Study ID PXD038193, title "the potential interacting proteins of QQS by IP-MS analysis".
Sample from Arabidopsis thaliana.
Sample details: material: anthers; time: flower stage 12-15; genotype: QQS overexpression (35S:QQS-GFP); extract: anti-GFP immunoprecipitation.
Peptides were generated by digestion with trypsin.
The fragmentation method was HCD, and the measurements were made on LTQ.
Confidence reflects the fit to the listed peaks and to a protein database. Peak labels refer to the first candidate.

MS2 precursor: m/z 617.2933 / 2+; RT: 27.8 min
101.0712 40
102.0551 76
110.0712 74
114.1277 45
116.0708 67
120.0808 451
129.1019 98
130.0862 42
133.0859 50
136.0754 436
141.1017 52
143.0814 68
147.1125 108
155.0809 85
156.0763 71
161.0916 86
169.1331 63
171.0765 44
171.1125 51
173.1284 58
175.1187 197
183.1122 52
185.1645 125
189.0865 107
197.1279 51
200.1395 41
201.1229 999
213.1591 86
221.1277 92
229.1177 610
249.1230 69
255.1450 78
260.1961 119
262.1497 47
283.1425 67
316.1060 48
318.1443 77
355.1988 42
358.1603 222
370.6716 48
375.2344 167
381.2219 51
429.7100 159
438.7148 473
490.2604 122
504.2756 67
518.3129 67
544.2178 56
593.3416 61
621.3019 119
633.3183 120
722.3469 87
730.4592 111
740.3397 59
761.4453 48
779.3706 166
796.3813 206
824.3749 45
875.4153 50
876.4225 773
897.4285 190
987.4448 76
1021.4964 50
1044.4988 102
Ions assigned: 175.1187 [y1 +R], 375.2344 [y3 +SL], 490.2604 [y4 +D], 621.3019 [y5 +M], 722.3469 [y6 +T], 779.3706 [y7 +G], 876.4225 [y8 +P], 438.7148 [y8^2+], 229.1177 [b2 +DL], 358.1603 [b3 +E], 429.7100 [y8-H2O^2+], 201.1229 [a2], 155.0809 [internal PG], 102.0551 [immonium E]
Interpretation: DLEPGTMDSLR (prob. 50%) / DLEPGTMDSIR (prob. 50%)
Neutral mass: 1232.572 Da